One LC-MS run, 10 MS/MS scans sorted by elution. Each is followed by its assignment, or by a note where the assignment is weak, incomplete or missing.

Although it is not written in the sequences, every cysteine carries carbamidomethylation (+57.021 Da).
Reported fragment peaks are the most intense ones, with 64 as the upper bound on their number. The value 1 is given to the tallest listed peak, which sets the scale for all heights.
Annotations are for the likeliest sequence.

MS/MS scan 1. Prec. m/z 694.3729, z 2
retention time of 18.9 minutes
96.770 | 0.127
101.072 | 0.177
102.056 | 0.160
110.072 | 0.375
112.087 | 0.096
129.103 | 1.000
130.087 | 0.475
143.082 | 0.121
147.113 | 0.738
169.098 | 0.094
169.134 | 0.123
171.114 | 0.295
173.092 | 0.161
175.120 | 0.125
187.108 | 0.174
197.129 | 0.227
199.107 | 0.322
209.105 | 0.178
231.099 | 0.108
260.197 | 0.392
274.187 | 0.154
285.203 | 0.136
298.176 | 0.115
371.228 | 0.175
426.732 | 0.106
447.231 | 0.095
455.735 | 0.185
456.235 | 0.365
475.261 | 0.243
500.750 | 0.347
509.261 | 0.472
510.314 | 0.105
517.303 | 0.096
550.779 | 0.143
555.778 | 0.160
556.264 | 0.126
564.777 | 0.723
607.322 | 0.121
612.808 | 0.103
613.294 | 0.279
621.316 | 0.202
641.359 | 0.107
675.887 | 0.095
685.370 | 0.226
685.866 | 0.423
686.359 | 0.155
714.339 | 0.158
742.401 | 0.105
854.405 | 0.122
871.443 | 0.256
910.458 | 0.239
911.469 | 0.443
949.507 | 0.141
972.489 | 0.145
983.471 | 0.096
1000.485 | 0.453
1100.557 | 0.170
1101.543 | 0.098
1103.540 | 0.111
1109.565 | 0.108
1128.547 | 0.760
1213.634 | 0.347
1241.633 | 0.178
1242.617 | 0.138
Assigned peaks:
- immonium Q, 101.072
- immonium E, 102.056
- immonium R-NH3, 112.087
- y1-H2O, 129.103
- y1-NH3, 130.087
- y1, 147.113
- int(TE), 231.099
- y2, 260.197
- b2, 285.203
- y3-NH3, 371.228
- b8^2, 500.750
- b4, 510.314
- y4, 517.303
- b9-H2O^2, 555.778
- b9-NH3^2, 556.264
- b9^2, 564.777
- y10-H2O^2, 607.322
- b10-NH3^2, 612.808
- b10^2, 621.316
- b5, 641.359
- parent-H2O^2, 685.370
- parent-NH3^2, 685.866
- b6, 742.401
- b7, 871.443
- a8, 972.489
- b8-NH3, 983.471
- b8, 1000.485
- a9, 1100.557
- y9, 1103.540
- b9, 1128.547
- y10-H2O, 1213.634
- b10, 1241.633
Top candidate: RKPQMTEEQIK, probability 99%
Formula: C58H102N18O19S

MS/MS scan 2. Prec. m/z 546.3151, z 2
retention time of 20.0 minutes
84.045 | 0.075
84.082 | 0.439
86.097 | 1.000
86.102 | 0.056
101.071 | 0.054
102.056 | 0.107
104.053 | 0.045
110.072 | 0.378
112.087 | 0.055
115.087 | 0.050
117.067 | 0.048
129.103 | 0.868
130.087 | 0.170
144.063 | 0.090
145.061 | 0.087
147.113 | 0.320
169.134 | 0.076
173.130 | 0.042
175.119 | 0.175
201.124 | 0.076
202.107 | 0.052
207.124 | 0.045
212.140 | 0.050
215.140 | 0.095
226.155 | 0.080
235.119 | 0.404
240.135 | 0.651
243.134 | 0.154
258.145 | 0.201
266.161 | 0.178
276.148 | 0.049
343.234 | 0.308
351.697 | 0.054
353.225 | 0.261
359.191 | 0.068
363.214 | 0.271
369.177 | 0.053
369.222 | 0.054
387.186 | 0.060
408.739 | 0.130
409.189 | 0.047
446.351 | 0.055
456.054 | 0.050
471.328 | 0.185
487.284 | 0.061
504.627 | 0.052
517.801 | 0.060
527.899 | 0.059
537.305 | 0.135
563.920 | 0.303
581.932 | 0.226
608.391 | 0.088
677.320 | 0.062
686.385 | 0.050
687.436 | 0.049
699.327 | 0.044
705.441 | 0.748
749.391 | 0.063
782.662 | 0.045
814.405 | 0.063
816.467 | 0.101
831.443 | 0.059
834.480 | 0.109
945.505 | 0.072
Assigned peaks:
- immonium E-H2O, 84.045
- immonium K-NH3, 84.082
- immonium L/I, 86.097
- immonium E, 102.056
- immonium H, 110.072
- a2, 117.067
- y1-H2O, 129.103
- y1-NH3, 130.087
- b2, 145.061
- y1, 147.113
- int(SL-CO), 173.130
- int(SL), 201.124
- int(PH-CO), 207.124
- int(LE-CO), 215.140
- int(KP), 226.155
- int(PH), 235.119
- b3-H2O, 240.135
- int(LE), 243.134
- b3, 258.145
- int(HK), 266.161
- y3, 343.234
- y6^2, 353.225
- a4, 359.191
- int(PHK), 363.214
- b4-H2O, 369.177
- b4, 387.186
- y7-H2O^2, 408.739
- y4, 471.328
- y9^2, 517.801
- parent-H2O^2, 537.305
- y5, 608.391
- y6, 705.441
- b7, 749.391
- y7-H2O, 816.467
- y7, 834.480
- b9, 945.505
Top candidate: GSLEPHKPVK, probability 99%
Formula: C49H82N14O14

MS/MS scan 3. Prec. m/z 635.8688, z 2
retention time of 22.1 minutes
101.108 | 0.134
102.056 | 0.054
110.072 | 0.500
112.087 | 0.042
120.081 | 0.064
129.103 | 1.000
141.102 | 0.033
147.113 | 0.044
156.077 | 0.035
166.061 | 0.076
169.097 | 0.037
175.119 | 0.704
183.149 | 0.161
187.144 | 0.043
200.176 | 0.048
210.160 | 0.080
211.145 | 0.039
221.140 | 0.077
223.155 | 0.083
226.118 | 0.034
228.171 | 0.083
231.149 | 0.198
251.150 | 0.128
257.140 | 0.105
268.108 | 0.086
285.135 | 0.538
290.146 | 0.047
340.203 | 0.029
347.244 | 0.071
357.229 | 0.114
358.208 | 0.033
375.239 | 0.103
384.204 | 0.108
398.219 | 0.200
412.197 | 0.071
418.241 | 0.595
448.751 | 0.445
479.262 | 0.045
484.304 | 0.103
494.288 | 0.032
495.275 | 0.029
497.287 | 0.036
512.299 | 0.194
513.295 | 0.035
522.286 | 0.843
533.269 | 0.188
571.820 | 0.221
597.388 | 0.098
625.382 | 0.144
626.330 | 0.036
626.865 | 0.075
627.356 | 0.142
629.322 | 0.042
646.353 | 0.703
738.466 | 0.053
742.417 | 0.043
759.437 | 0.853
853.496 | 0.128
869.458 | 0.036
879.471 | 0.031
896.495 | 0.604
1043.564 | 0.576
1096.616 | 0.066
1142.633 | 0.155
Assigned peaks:
- a1, 101.108
- immonium H, 110.072
- immonium R-NH3, 112.087
- immonium F, 120.081
- y1, 175.119
- a2, 200.176
- b2-H2O, 210.160
- b2-NH3, 211.145
- int(HI-CO), 223.155
- b2, 228.171
- int(HI), 251.150
- int(FH-CO), 257.140
- int(FH), 285.135
- y2, 290.146
- a3, 347.244
- b3-H2O, 357.229
- b3, 375.239
- int(VFH), 384.204
- int(FHI), 398.219
- y3, 418.241
- y7^2, 448.751
- int(HILD), 479.262
- a4, 484.304
- b4-H2O, 494.288
- b4-NH3, 495.275
- int(VFHI), 497.287
- b4, 512.299
- y8^2, 522.286
- y4, 533.269
- y9^2, 571.820
- a5, 597.388
- b5, 625.382
- parent-H2O^2, 626.865
- parent-NH3^2, 627.356
- y5-NH3, 629.322
- y5, 646.353
- b6, 738.466
- y6-NH3, 742.417
- y6, 759.437
- b7, 853.496
- y7-NH3, 879.471
- y7, 896.495
- y8, 1043.564
- b9, 1096.616
- y9, 1142.633
Top candidate: KVFHILDKDR, probability 99%
Formula: C58H95N17O15

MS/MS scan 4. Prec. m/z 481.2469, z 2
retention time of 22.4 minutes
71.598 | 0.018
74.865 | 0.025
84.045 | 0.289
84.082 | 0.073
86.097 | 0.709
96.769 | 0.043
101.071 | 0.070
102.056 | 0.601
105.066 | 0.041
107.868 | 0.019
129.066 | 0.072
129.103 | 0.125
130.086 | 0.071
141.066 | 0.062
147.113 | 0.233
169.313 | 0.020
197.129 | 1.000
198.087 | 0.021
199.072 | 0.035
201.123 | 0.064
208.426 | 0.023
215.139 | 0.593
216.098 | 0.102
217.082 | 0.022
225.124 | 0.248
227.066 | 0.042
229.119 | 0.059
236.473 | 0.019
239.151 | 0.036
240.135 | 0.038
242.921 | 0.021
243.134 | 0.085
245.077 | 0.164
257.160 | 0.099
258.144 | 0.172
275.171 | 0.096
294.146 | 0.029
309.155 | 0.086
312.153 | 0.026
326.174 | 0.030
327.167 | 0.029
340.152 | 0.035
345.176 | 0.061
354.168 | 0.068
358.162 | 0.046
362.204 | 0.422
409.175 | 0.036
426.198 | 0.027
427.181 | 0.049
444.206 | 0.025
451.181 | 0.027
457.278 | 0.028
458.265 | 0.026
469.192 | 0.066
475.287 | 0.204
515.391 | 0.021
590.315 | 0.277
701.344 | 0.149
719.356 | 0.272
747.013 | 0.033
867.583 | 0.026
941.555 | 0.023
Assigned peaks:
- immonium E-H2O, 84.045
- immonium K-NH3, 84.082
- immonium L/I, 86.097
- immonium Q, 101.071
- a1, 102.056
- y1-H2O, 129.103
- y1-NH3, 130.086
- y1, 147.113
- int(SQ-H2O), 198.087
- int(LS), 201.123
- a2, 215.139
- int(SQ), 216.098
- int(ED-CO), 217.082
- b2-H2O, 225.124
- int(ED-H2O), 227.066
- int(DL), 229.119
- b2, 243.134
- int(ED), 245.077
- y2-H2O, 257.160
- y2-NH3, 258.144
- y2, 275.171
- int(LED-H2O), 340.152
- y3-NH3, 345.176
- b3-H2O, 354.168
- int(LED), 358.162
- y3, 362.204
- int(DLSQ), 444.206
- y4-H2O, 457.278
- y4-NH3, 458.265
- b4-H2O, 469.192
- y4, 475.287
- y5, 590.315
- y6-H2O, 701.344
- y6, 719.356
Top candidate: ELEDLSQK, probability 95%
Formula: C40H68N10O17

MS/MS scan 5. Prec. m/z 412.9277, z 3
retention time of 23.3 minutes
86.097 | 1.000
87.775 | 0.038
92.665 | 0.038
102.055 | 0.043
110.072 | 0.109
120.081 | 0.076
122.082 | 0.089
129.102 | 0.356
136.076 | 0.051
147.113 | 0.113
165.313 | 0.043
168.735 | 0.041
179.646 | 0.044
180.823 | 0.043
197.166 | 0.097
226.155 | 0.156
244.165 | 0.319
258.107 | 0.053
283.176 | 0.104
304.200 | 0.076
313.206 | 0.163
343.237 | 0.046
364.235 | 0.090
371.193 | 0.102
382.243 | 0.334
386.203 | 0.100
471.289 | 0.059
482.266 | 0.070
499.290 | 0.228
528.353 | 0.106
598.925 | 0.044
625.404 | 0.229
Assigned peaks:
- immonium L/I, 86.097
- immonium E, 102.055
- b2-H2O^2, 120.081
- y1-H2O, 129.102
- y1, 147.113
- y2-H2O, 226.155
- y2, 244.165
- int(QE), 258.107
- int(PGK), 283.176
- y6^2, 313.206
- y3, 343.237
- int(QEL), 371.193
- int(PGKV), 382.243
- b3, 386.203
- b4-NH3, 482.266
- b4, 499.290
- y5, 528.353
- y6, 625.404
Top candidate: KQELLPGKVPK, probability 99%
Formula: C57H101N15O15

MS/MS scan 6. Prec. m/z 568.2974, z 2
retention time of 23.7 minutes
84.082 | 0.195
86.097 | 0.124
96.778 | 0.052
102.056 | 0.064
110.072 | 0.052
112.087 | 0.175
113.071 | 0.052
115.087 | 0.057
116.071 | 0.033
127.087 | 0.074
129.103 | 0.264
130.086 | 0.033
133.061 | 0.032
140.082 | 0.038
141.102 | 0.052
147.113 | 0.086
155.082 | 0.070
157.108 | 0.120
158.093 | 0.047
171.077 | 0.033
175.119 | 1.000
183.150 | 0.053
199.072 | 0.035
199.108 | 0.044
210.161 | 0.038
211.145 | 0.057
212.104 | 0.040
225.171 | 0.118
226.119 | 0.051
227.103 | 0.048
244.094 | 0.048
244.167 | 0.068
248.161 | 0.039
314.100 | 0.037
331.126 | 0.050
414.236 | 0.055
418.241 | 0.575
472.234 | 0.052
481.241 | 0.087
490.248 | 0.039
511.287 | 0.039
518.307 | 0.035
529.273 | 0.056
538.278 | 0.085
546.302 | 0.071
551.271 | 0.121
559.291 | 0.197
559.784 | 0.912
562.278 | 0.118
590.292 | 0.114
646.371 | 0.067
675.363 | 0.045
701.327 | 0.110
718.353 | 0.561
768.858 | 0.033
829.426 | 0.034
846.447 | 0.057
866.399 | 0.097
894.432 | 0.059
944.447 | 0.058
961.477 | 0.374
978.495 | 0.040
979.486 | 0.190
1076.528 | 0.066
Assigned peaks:
- immonium K-NH3, 84.082
- immonium L/I, 86.097
- immonium E, 102.056
- immonium R-NH3, 112.087
- y1-H2O, 157.108
- y1-NH3, 158.093
- y1, 175.119
- y3, 418.241
- b8-H2O^2, 472.234
- b8^2, 481.241
- y8^2, 490.248
- a4, 518.307
- b4-NH3, 529.273
- b4, 546.302
- parent-H2O^2, 559.291
- parent-NH3^2, 559.784
- y5, 590.292
- b6-NH3, 701.327
- b6, 718.353
- b7-NH3, 829.426
- b7, 846.447
- y7, 866.399
- b8-NH3, 944.447
- b8, 961.477
- y8, 979.486
Top candidate: RLFEGDKDR, probability 98%
Formula: C48H78N16O16

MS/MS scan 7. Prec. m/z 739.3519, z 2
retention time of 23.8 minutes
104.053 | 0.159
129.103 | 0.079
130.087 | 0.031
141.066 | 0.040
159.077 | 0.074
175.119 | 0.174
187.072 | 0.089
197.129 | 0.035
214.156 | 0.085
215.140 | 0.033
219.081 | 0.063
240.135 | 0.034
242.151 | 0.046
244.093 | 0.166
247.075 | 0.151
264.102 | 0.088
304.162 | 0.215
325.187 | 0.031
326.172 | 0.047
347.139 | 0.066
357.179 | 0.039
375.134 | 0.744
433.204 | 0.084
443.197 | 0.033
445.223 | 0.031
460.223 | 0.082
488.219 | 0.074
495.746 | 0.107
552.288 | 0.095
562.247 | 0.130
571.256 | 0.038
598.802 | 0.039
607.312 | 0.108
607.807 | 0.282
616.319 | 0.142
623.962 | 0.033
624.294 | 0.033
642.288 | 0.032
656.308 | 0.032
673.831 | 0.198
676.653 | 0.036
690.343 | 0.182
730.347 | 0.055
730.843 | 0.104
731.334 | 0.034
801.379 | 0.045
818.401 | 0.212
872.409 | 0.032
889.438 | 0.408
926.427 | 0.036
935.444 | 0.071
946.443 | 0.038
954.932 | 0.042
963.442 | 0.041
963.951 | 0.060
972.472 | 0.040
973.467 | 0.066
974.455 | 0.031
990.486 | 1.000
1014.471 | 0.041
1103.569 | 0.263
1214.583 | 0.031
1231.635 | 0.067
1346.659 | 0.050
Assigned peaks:
- immonium M, 104.053
- y1, 175.119
- int(IT-H2O), 197.129
- int(QI-CO), 214.156
- int(IT), 215.140
- a2, 219.081
- int(QI), 242.151
- int(DQ), 244.093
- b2, 247.075
- y2, 304.162
- a3, 347.139
- int(DQI), 357.179
- b3, 375.134
- y3, 433.204
- y7^2, 445.223
- a4, 460.223
- b4, 488.219
- y8^2, 495.746
- y9^2, 552.288
- y4, 562.247
- b5-H2O, 571.256
- y10-H2O^2, 607.312
- y10-NH3^2, 607.807
- y10^2, 616.319
- b6-H2O, 642.288
- y11^2, 673.831
- y5, 690.343
- parent-H2O^2, 730.347
- parent-NH3^2, 730.843
- y6-NH3, 801.379
- y6, 818.401
- y7-NH3, 872.409
- y7, 889.438
- y8-H2O, 972.472
- y8-NH3, 973.467
- y8, 990.486
- y9, 1103.569
- y10, 1231.635
- y11, 1346.659
Top candidate: MDQITAQKEEER, probability 99%
Formula: C59H100N18O24S

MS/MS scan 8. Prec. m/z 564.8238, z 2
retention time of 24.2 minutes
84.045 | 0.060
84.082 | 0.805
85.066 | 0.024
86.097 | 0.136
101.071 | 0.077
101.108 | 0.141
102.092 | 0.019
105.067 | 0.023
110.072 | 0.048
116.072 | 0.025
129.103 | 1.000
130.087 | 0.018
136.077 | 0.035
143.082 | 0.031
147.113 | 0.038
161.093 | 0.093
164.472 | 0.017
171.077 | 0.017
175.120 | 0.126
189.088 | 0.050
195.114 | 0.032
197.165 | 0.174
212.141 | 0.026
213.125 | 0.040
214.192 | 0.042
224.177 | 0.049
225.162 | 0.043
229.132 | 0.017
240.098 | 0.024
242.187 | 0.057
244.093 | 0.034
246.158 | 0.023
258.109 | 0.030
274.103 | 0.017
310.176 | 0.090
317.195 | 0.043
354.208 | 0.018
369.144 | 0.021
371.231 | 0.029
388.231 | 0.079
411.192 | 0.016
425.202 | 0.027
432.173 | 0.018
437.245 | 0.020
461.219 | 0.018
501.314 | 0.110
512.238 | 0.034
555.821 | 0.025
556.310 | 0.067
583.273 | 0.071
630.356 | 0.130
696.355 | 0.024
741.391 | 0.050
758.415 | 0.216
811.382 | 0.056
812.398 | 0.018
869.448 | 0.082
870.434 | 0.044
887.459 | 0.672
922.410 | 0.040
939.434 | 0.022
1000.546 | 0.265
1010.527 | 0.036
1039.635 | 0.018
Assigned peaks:
- immonium E-H2O, 84.045
- immonium K-NH3, 84.082
- immonium L/I, 86.097
- immonium Q, 101.071
- a1, 101.108
- int(AA), 143.082
- y1, 175.120
- a2, 214.192
- b2-H2O, 224.177
- b2-NH3, 225.162
- y2-NH3, 229.132
- int(EQ-H2O), 240.098
- b2, 242.187
- y2, 246.158
- int(EQ), 258.109
- y3, 317.195
- b3-NH3, 354.208
- b3, 371.231
- y4, 388.231
- y5, 501.314
- parent-H2O^2, 555.821
- parent-NH3^2, 556.310
- y6, 630.356
- y7-NH3, 741.391
- y7, 758.415
- y8-H2O, 869.448
- y8-NH3, 870.434
- y8, 887.459
- y9, 1000.546
Top candidate: KIEQELAAAR, probability 99%
Formula: C48H85N15O16

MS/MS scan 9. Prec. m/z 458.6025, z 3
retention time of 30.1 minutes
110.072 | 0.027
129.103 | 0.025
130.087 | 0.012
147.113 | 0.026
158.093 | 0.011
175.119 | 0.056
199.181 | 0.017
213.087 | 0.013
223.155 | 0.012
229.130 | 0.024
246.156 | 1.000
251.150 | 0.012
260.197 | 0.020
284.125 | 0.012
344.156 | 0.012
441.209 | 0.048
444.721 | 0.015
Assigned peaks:
- immonium H, 110.072
- y1-H2O, 129.103
- y1-NH3, 130.087
- y1, 147.113
- a2, 199.181
- y2, 260.197
Top candidate: LIHISHLNADIK, probability 60%

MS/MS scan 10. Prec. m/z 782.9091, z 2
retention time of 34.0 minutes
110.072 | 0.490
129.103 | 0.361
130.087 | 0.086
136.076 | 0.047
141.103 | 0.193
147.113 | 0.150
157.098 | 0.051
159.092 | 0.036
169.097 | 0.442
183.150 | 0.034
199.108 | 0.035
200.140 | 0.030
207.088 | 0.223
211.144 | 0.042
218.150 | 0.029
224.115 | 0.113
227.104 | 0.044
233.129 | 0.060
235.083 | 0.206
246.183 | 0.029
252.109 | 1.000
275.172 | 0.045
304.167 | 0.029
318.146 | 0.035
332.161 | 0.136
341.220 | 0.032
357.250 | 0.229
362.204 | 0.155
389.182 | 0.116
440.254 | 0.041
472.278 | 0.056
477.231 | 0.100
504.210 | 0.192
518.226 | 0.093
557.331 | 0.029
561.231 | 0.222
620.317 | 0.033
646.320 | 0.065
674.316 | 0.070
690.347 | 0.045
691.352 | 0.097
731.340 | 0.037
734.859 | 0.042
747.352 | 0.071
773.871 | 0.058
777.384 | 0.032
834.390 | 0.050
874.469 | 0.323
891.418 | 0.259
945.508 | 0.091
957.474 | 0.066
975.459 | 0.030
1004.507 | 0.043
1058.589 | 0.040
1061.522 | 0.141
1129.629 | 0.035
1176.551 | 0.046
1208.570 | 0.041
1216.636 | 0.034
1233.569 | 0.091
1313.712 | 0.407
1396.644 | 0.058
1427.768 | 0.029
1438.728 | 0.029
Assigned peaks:
- immonium H, 110.072
- y1-H2O, 129.103
- y1-NH3, 130.087
- immonium Y, 136.076
- int(AP-CO), 141.103
- y1, 147.113
- int(AP), 169.097
- int(PL-CO), 183.150
- int(EP-CO), 199.108
- int(PL), 211.144
- a2, 224.115
- int(EP), 227.104
- b2-NH3, 235.083
- b2, 252.109
- int(PGY), 318.146
- y3, 357.250
- int(APGY), 389.182
- int(PSALA), 440.254
- int(PGYAE), 518.226
- y5, 557.331
- b6, 620.317
- b7, 691.352
- y8, 874.469
- y9, 945.508
- y10, 1058.589
- b11-H2O, 1061.522
- y11, 1129.629
- b12, 1208.570
- y13, 1313.712
- y14, 1427.768
Top candidate: HNPSALAPGYAEPLK, probability 99%
Formula: C71H109N19O21

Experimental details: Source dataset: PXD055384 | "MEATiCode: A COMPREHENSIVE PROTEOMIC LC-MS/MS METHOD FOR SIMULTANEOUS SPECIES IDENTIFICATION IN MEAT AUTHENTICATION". The study develops a proteomic LC-MS/MS workflow and a database of species-specific peptides to identify beef, pork, chicken, lamb and other species in raw, processed and cooked meat products for fraud detection. Only one run, a meat mixture, is in this dataset. The sample: extract: ammonium bicarbonate protein extract, tryptic digest. Proteins were cut into peptides with trypsin. Mass spectrometer: Q Exactive. Fragmentation method: HCD.